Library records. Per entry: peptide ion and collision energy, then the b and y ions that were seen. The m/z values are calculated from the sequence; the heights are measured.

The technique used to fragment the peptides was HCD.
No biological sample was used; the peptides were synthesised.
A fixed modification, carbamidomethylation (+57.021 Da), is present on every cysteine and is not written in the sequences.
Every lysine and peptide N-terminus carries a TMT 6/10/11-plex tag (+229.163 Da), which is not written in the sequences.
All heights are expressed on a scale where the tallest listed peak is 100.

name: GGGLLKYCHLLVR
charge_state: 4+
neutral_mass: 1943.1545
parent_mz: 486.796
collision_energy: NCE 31
peakList:
- [492.834, 100, "b6++"]
- [654.381, 57, "b8++"]
- [500.355, 48, "y4"]
- [574.366, 48, "b7++"]
- [387.271, 39, "y3"]
- [514.319, 39, "b4"]
- [637.414, 35, "y5"]
- [175.119, 26, "y1"]
- [482.276, 26, "b9+++"]
- [319.211, 17, "y5++"]
- [659.387, 17, "y8++"]
- [797.445, 17, "y6"]
- [722.910, 13, "b9++"]
- [274.187, 9, "y2"]
- [399.226, 9, "y6++"]
- [401.235, 9, "b3"]
- [519.971, 9, "b10+++"]
- [960.508, 9, "y7"]
- [480.758, 4, "y7++"]
- [515.316, 4, "y10+++"]
- [557.665, 4, "b11+++"]

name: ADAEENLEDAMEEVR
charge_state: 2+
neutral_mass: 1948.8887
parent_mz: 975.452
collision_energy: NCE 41
peakList:
- [734.350, 100, "y6"]
- [416.234, 95, "b2"]
- [175.119, 93, "y1"]
- [274.187, 68, "y2"]
- [859.399, 59, "b6"]
- [616.314, 48, "b4"]
- [745.357, 40, "b5"]
- [301.207, 33, "b1"]
- [487.271, 27, "b3"]
- [1216.553, 19, "b9"]
- [403.230, 17, "y3"]
- [849.377, 16, "y7"]
- [1534.669, 12, "y13"]
- [972.484, 11, "b7"]
- [1205.547, 10, "y10"]
- [1287.590, 9, "b10"]
- [1091.504, 8, "y9"]
- [1101.526, 8, "b8"]
- [663.313, 7, "y5"]
- [978.420, 6, "y8"]
- [532.273, 5, "y4"]
- [1334.589, 5, "y11"]

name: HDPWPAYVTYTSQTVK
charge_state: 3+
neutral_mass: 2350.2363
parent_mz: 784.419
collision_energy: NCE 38
peakList:
- [376.276, 100, "y1"]
- [765.388, 90, "b4"]
- [482.256, 89, "b2"]
- [467.243, 79, "b6++"]
- [431.724, 57, "b5++"]
- [576.392, 52, "y3"]
- [475.344, 50, "y2"]
- [383.198, 38, "b4++"]
- [791.482, 32, "y5"]
- [933.478, 29, "b6"]
- [892.530, 27, "y6"]
- [548.774, 23, "b7++"]
- [704.450, 18, "y4"]
- [1096.541, 13, "b7"]
- [579.309, 12, "b3"]
- [1055.593, 9, "y7"]
- [1156.641, 7, "y8"]
- [290.158, 5, "b3++"]
- [598.309, 5, "b8++"]
- [648.832, 4, "b9++"]
- [1195.610, 4, "b8"]
- [241.632, 2, "b2++"]

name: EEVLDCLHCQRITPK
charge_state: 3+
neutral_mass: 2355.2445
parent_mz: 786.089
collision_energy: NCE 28
peakList:
- [771.416, 100, "y10++"]
- [815.435, 76, "b5"]
- [473.328, 71, "y2"]
- [488.255, 52, "b2"]
- [376.276, 38, "y1"]
- [359.213, 32, "b1"]
- [587.324, 30, "b3"]
- [975.465, 24, "b6"]
- [574.376, 21, "y3"]
- [999.527, 21, "y14++"]
- [1088.550, 21, "b7"]
- [700.408, 19, "b4"]
- [885.471, 19, "y12++"]
- [687.460, 17, "y4"]
- [935.005, 16, "y13++"]
- [1131.651, 12, "y7"]
- [835.403, 11, "b11++"]
- [634.858, 10, "y8++"]
- [828.929, 9, "y11++"]
- [942.469, 7, "b13++"]
- [486.314, 6, "y6++"]
- [566.329, 6, "y7++"]
- [1268.709, 6, "y8"]
- [693.323, 5, "b9++"]
- [757.352, 5, "b10++"]
- [691.400, 4, "y9++"]
- [843.561, 3, "y5"]
- [422.284, 2, "y5++"]

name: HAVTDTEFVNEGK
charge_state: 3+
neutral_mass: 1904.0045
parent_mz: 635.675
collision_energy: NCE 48
peakList:
- [438.266, 100, "b2"]
- [367.229, 76, "b1"]
- [433.297, 58, "y2"]
- [537.335, 47, "b3"]
- [377.208, 24, "b5++"]
- [753.409, 24, "b5"]
- [376.276, 20, "y1"]
- [562.340, 14, "y3"]
- [676.383, 14, "y4"]
- [269.171, 12, "b3++"]
- [219.637, 10, "b2++"]
- [319.695, 10, "b4++"]
- [638.382, 9, "b4"]
- [983.500, 6, "b7"]
- [427.732, 5, "b6++"]
- [854.457, 5, "b6"]
- [184.118, 4, "b1++"]
- [775.451, 2, "y5"]

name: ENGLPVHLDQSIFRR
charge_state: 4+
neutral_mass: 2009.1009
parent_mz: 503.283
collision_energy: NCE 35
peakList:
- [530.277, 100, "b3"]
- [586.320, 65, "y9++"]
- [684.381, 50, "y11++"]
- [643.361, 49, "b4"]
- [517.791, 28, "y8++"]
- [391.216, 26, "y9+++"]
- [635.854, 22, "y10++"]
- [403.735, 18, "y6++"]
- [461.249, 13, "y7++"]
- [473.256, 13, "b2"]
- [175.119, 12, "y1"]
- [456.590, 10, "y11+++"]
- [839.482, 9, "b6"]
- [806.463, 8, "y6"]
- [359.213, 7, "b1"]
- [424.239, 4, "y10+++"]
- [331.220, 3, "y2"]
- [488.774, 3, "b7++"]
- [740.414, 3, "b5"]
- [921.490, 3, "y7"]

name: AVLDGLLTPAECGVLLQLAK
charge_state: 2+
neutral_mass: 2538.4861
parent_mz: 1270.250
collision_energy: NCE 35
peakList:
- [628.387, 100, "b4"]
- [1527.877, 88, "y12"]
- [1012.624, 84, "b8"]
- [911.576, 75, "b7"]
- [798.492, 71, "b6"]
- [400.276, 40, "b2"]
- [376.276, 36, "y1"]
- [685.408, 36, "b5"]
- [688.456, 29, "y4"]
- [447.313, 28, "y2"]
- [1628.924, 27, "y13"]
- [301.207, 25, "b1"]
- [513.360, 25, "b3"]
- [560.397, 25, "y3"]
- [801.540, 25, "y5"]
- [914.624, 25, "y6"]
- [1912.114, 17, "y16"]
- [1230.744, 16, "y9"]
- [1742.008, 13, "y14"]
- [1070.714, 11, "y8"]
- [1359.787, 9, "y10"]
- [1309.756, 8, "b11"]
- [1180.714, 7, "b10"]
- [1625.877, 7, "b14"]
- [1430.824, 5, "y11"]
- [1738.961, 5, "b15"]
- [764.442, 4, "y12++"]
- [1852.045, 4, "b16"]
- [1469.787, 3, "b12"]
- [1855.092, 3, "y15"]
- [1980.104, 3, "b17"]

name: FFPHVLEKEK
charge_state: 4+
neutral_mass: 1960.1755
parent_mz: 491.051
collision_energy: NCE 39
peakList:
- [524.307, 100, "b2"]
- [552.855, 93, "y5++"]
- [602.389, 54, "y6++"]
- [379.713, 36, "b4++"]
- [496.313, 33, "y4++"]
- [377.239, 21, "b1"]
- [431.792, 12, "y3++"]
- [621.360, 12, "b3"]
- [670.919, 8, "y7++"]
- [376.276, 7, "y1"]
- [758.419, 6, "b4"]
- [429.247, 5, "b5++"]
- [505.318, 5, "y2"]
- [447.615, 2, "y7+++"]
- [479.966, 2, "y8+++"]
- [719.445, 2, "y8++"]
- [485.789, 1, "b6++"]
- [486.295, 1, "b8+++"]
- [550.311, 1, "b7++"]